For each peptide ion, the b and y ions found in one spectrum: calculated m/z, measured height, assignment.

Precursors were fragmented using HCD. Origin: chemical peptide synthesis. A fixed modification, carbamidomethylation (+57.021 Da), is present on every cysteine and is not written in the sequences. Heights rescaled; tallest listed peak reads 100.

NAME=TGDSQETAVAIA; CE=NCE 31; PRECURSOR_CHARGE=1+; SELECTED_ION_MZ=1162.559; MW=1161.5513
| Ion m/z | Height | ion |
| ---: | ---: | ---: |
| 159.076 | 5 | b_2 |
| 274.103 | 27 | b_3 |
| 361.135 | 20 | b_4 |
| 489.194 | 41 | b_5 |
| 618.237 | 59 | b_6 |
| 719.284 | 41 | b_7 |
| 790.321 | 100 | b_8 |
| 889.390 | 62 | b_9 |
| 960.427 | 53 | b_10 |

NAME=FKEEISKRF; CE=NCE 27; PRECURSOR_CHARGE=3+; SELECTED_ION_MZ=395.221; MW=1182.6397
| Ion m/z | Height | ion |
| ---: | ---: | ---: |
| 267.632 | 1 | b_4++ |
| 269.161 | 7 | y_4++ |
| 276.171 | 5 | b_2 |
| 322.187 | 5 | y_2 |
| 325.703 | 9 | y_5++ |
| 390.224 | 5 | y_6++ |
| 405.213 | 3 | b_3 |
| 450.282 | 12 | y_3 |
| 454.745 | 45 | y_7++ |
| 509.788 | 6 | b_8++ |
| 518.793 | 100 | y_8++ |
| 534.256 | 10 | b_4 |
| 537.314 | 46 | y_4 |
| 647.340 | 1 | b_5 |
| 650.398 | 11 | y_5 |
| 779.441 | 9 | y_6 |
| 908.484 | 9 | y_7 |

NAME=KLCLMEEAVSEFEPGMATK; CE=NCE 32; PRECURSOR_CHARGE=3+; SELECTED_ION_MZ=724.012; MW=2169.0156
| Ion m/z | Height | ion |
| ---: | ---: | ---: |
| 147.113 | 8 | y_1 |
| 248.160 | 7 | y_2 |
| 302.660 | 6 | y_6++ |
| 319.198 | 10 | y_3 |
| 388.196 | 2 | b_6++ |
| 402.217 | 2 | b_3 |
| 450.238 | 4 | y_4 |
| 452.717 | 3 | b_7++ |
| 488.236 | 5 | b_8++ |
| 507.260 | 6 | y_5 |
| 515.301 | 7 | b_4 |
| 581.286 | 3 | b_10++ |
| 604.312 | 100 | y_6 |
| 646.341 | 9 | b_5 |
| 733.355 | 15 | y_7 |
| 775.384 | 14 | b_6 |
| 880.423 | 33 | y_8 |
| 904.427 | 33 | b_7 |
| 975.464 | 51 | b_8 |
| 1009.466 | 13 | y_9 |
| 1074.532 | 15 | b_9 |
| 1096.498 | 32 | y_10 |
| 1161.564 | 4 | b_10 |
| 1195.566 | 2 | y_11 |
| 1290.607 | 6 | b_11 |

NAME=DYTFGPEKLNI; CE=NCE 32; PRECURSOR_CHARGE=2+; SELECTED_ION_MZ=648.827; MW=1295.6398
| Ion m/z | Height | ion |
| ---: | ---: | ---: |
| 132.102 | 16 | y_1 |
| 246.145 | 23 | y_2 |
| 279.098 | 84 | b_2 |
| 357.213 | 13 | y_6++ |
| 359.229 | 2 | y_3 |
| 380.145 | 62 | b_3 |
| 385.724 | 4 | y_7++ |
| 459.258 | 4 | y_8++ |
| 487.324 | 20 | y_4 |
| 527.214 | 1 | b_4 |
| 584.235 | 7 | b_5 |
| 616.366 | 3 | y_5 |
| 713.419 | 49 | y_6 |
| 770.441 | 100 | y_7 |
| 810.330 | 2 | b_7 |
| 917.509 | 39 | y_8 |
| 938.425 | 5 | b_8 |
| 1018.557 | 19 | y_9 |
| 1051.510 | 20 | b_9 |
| 1165.552 | 10 | b_10 |

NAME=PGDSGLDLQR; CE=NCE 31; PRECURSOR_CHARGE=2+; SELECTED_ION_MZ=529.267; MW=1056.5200
| Ion m/z | Height | ion |
| ---: | ---: | ---: |
| 155.081 | 18 | b_2 |
| 175.119 | 11 | y_1 |
| 270.108 | 31 | b_3 |
| 303.178 | 4 | y_2 |
| 357.140 | 11 | b_4 |
| 414.162 | 2 | b_5 |
| 416.262 | 25 | y_3 |
| 527.246 | 3 | b_6 |
| 531.289 | 20 | y_4 |
| 642.273 | 9 | b_7 |
| 644.373 | 10 | y_5 |
| 701.394 | 31 | y_6 |
| 788.426 | 42 | y_7 |
| 903.453 | 41 | y_8 |
| 960.474 | 100 | y_9 |

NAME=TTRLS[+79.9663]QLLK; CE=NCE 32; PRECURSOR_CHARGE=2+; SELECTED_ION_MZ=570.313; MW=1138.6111
| Ion m/z | Height | ion |
| ---: | ---: | ---: |
| 147.113 | 100 | y_1 |
| 203.103 | 4 | b_2 |
| 260.197 | 59 | y_2 |
| 359.204 | 14 | b_3 |
| 373.281 | 10 | y_3 |
| 384.176 | 2 | b_6++ |
| 440.718 | 3 | b_7++ |
| 469.265 | 2 | y_7++ |
| 472.288 | 9 | b_4 |
| 501.340 | 6 | y_4 |
| 519.789 | 2 | y_8++ |
| 639.286 | 2 | b_5 |
| 668.338 | 2 | y_5 |
| 767.345 | 14 | b_6 |
| 880.429 | 45 | b_7 |
| 993.513 | 20 | b_8 |

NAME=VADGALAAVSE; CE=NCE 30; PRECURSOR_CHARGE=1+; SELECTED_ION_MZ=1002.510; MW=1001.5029
| Ion m/z | Height | ion |
| ---: | ---: | ---: |
| 148.060 | 3 | y_1 |
| 171.113 | 5 | b_2 |
| 235.092 | 17 | y_2 |
| 286.140 | 11 | b_3 |
| 334.161 | 7 | y_3 |
| 343.161 | 18 | b_4 |
| 414.198 | 45 | b_5 |
| 476.235 | 4 | y_5 |
| 527.282 | 53 | b_6 |
| 598.320 | 100 | b_7 |
| 669.357 | 87 | b_8 |
| 768.425 | 12 | b_9 |
| 855.457 | 4 | b_10 |

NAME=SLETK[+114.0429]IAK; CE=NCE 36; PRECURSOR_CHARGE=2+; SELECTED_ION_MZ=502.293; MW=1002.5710
| Ion m/z | Height | ion |
| ---: | ---: | ---: |
| 147.113 | 28 | y_1 |
| 201.123 | 68 | b_2 |
| 218.150 | 28 | y_2 |
| 330.166 | 7 | b_3 |
| 331.234 | 33 | y_3 |
| 337.713 | 1 | y_5++ |
| 393.721 | 2 | b_6++ |
| 431.214 | 2 | b_4 |
| 458.777 | 2 | y_7++ |
| 573.372 | 27 | y_4 |
| 673.352 | 1 | b_5 |
| 674.420 | 63 | y_5 |
| 803.462 | 100 | y_6 |
| 916.546 | 2 | y_7 |

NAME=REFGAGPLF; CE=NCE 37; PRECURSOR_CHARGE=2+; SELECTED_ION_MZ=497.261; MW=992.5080
| Ion m/z | Height | ion |
| ---: | ---: | ---: |
| 166.086 | 21 | y_1 |
| 281.143 | 3 | b_5++ |
| 286.151 | 1 | b_2 |
| 309.653 | 1 | b_6++ |
| 490.241 | 6 | b_4 |
| 561.278 | 6 | b_5 |
| 618.299 | 100 | b_6 |
| 715.352 | 4 | b_7 |
| 828.436 | 8 | b_8 |

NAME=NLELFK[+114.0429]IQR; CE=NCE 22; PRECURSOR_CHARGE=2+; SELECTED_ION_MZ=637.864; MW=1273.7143
| Ion m/z | Height | ion |
| ---: | ---: | ---: |
| 175.119 | 26 | y_1 |
| 228.134 | 82 | b_2 |
| 303.178 | 31 | y_2 |
| 357.177 | 59 | b_3 |
| 403.238 | 3 | y_5++ |
| 416.262 | 31 | y_3 |
| 459.780 | 5 | y_6++ |
| 470.261 | 44 | b_4 |
| 524.301 | 41 | y_7++ |
| 580.843 | 39 | y_8++ |
| 617.329 | 17 | b_5 |
| 658.399 | 53 | y_4 |
| 805.468 | 94 | y_5 |
| 859.467 | 20 | b_6 |
| 918.552 | 93 | y_6 |
| 972.551 | 20 | b_7 |
| 1047.595 | 100 | y_7 |
| 1100.610 | 21 | b_8 |

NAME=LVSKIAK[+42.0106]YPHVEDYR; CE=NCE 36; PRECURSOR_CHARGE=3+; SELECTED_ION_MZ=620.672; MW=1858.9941
| Ion m/z | Height | ion |
| ---: | ---: | ---: |
| 175.119 | 9 | y_1 |
| 213.160 | 14 | b_2 |
| 300.192 | 1 | b_3 |
| 338.182 | 100 | y_2 |
| 409.693 | 13 | y_6++ |
| 428.287 | 3 | b_4 |
| 453.209 | 5 | y_3 |
| 458.220 | 15 | y_7++ |
| 539.751 | 6 | y_8++ |
| 541.371 | 4 | b_5 |
| 582.252 | 9 | y_4 |
| 612.408 | 1 | b_6 |
| 624.804 | 7 | y_9++ |
| 660.323 | 14 | y_10++ |
| 681.320 | 17 | y_5 |
| 716.865 | 11 | y_11++ |
| 780.912 | 3 | y_12++ |
| 818.379 | 13 | y_6 |
| 824.428 | 7 | y_13++ |
| 915.432 | 83 | y_7 |
| 945.577 | 2 | b_8 |
| 1078.495 | 24 | y_8 |
| 1248.601 | 10 | y_9 |
| 1319.638 | 13 | y_10 |
| 1432.722 | 4 | y_11 |